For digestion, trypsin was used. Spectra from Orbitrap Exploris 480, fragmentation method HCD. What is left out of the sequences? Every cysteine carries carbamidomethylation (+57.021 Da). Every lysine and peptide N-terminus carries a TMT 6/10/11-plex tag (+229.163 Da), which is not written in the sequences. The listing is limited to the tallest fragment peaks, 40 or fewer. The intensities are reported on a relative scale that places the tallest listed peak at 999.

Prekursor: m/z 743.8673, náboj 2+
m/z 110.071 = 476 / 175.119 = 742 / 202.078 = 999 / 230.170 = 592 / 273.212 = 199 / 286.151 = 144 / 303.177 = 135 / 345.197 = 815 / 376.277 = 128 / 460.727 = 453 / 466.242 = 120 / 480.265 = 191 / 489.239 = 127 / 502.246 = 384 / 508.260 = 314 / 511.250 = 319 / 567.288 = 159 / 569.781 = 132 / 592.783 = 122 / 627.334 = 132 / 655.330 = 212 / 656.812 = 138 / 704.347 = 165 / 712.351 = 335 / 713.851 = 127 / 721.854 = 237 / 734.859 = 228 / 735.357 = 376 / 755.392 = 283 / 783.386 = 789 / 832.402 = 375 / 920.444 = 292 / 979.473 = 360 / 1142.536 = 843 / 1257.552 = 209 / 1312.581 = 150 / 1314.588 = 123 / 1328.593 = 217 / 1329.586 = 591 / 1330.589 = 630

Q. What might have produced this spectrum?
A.
1) DYFGAHTYQR	0.99

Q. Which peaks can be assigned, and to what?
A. 110.071 = Imm-H | 175.119 = y1 | 230.170 = tag ion | 286.151 = y2-NH3 | 303.177 = y2 | 345.197 = b1 | 460.727 = b6^2+ | 466.242 = y3 | 480.265 = a2 | 502.246 = b7-H2O^2+ | 508.260 = b2 | 511.250 = b7^2+ | 567.288 = y4 | 592.783 = b8^2+ | 627.334 = a3 | 655.330 = b3 | 656.812 = b9^2+ | 704.347 = y5 | 712.351 = b4 | 734.859 = p-H2O^2+ | 735.357 = p-NH3^2+ | 755.392 = a5 | 783.386 = b5 | 832.402 = y7 | 920.444 = b6 | 979.473 = y8 | 1142.536 = y9